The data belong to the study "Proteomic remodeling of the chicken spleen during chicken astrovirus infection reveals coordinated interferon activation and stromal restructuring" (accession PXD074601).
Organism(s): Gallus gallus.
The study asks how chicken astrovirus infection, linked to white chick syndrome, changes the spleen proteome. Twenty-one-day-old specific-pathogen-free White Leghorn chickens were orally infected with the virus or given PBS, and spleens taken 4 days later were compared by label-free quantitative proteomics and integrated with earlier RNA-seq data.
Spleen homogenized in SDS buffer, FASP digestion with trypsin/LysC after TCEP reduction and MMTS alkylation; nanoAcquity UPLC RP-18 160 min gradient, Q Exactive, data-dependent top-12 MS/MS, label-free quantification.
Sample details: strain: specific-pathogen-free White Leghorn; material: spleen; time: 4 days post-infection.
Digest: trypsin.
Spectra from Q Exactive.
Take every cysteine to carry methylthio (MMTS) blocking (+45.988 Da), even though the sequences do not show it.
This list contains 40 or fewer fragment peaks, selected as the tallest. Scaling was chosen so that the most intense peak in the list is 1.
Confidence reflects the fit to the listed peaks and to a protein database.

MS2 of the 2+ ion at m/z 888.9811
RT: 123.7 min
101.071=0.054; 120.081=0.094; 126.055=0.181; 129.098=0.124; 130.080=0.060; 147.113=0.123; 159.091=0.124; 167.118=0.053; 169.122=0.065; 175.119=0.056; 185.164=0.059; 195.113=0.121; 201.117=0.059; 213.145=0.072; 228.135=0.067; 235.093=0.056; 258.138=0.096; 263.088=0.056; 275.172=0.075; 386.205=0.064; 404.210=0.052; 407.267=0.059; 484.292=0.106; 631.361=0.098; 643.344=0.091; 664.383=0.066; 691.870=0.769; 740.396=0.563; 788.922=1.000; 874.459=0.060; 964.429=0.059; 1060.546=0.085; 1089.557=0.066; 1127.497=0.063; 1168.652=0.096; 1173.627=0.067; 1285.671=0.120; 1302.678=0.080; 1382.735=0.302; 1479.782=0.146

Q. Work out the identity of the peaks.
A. 101.071 = imm. Q | 147.113 = y1 | 159.091 = imm. W | 167.118 = int(PP-28) | 195.113 = int(PP) | 275.172 = y2 | 386.205 = y3-18 | 404.210 = y3 | 643.344 = y11^2 | 691.870 = y12^2 | 740.396 = y13^2 | 788.922 = y14^2 | 1089.557 = y9 | 1285.671 = y11 | 1382.735 = y12 | 1479.782 = y13

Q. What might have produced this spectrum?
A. VTPPPPVGLSEWIEQK
How sure: 0.99

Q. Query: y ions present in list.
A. y1, y2, y3, y9, y11, y12, y13 and y14.